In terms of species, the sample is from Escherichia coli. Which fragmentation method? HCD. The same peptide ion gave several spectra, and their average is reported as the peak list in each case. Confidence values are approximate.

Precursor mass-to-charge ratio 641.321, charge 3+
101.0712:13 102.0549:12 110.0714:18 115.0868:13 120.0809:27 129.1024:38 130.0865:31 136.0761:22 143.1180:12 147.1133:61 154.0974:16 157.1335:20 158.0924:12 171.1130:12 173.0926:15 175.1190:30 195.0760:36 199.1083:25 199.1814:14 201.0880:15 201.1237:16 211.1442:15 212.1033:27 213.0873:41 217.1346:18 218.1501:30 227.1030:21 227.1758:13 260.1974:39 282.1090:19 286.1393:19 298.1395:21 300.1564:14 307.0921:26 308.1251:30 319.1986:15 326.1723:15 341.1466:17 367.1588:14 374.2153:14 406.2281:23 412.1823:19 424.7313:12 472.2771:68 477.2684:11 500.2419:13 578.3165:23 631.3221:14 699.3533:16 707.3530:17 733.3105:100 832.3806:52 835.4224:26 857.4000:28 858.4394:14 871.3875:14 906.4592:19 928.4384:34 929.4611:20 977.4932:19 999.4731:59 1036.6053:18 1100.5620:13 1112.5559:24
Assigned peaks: y1 at 147.1133; y11 at 999.4731; y1-H2O at 129.1024; b2-NH3 at 195.0760; y10 at 928.4384; y1-NH3 at 130.0865; y2 at 218.1501; y9 at 857.4000; b2 at 212.1033; y12 at 1112.5559; y6 at 578.3165; y4 at 406.2281; int PEA at 298.1395; int ADV at 286.1393; b9-NH3 at 906.4592; b4 at 412.1823; b10-NH3 at 977.4932; b3 at 341.1466; y2-NH3 at 201.1237; y15^2 at 699.3533; y3 at 319.1986; int IAD at 300.1564; y11^2 at 500.2419; imm(E) at 102.0549; y5 at 477.2684
Candidate peptides:
  NPEAIADVIAAGAETASTAK, carrying a sodium ion in place of a proton (+21.982 Da) at an undetermined site (99%)
Source protein: 2-hydroxy-3-oxopropionate reductase (garR, P0ABQ2) | Position in protein: 32-51 | Organism: Escherichia coli